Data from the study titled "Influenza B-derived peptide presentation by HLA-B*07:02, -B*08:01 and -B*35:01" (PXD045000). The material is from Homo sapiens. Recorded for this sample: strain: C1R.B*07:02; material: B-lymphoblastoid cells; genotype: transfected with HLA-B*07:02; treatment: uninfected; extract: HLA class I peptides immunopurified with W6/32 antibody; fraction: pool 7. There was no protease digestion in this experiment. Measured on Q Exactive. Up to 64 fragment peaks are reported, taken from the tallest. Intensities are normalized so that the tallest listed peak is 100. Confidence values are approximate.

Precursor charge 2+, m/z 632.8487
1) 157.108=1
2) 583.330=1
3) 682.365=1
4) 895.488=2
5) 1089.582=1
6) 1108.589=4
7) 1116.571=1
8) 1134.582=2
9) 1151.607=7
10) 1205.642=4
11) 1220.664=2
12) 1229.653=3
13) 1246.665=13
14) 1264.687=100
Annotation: 583.330: y5+, 1108.589: y9+, 682.365: b5+, 895.488: b7+ +GR, 1116.571: b9-NH3+, 1264.687: precursor+
Putative IDs:
1. RPWLEGRHTL, 0.90
Modified residues: none
Formula: C57H89N19O14
Mass error: -0.6 ppm
Matched intensity: 77%
Cleavages seen: 3 of 9
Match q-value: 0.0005
Protein: Translation initiation factor eIF2B subunit delta (EIF2B4, Q9UI10)
Location: 364-373
Organism: Homo sapiens
Observed mass: 1263.683 Da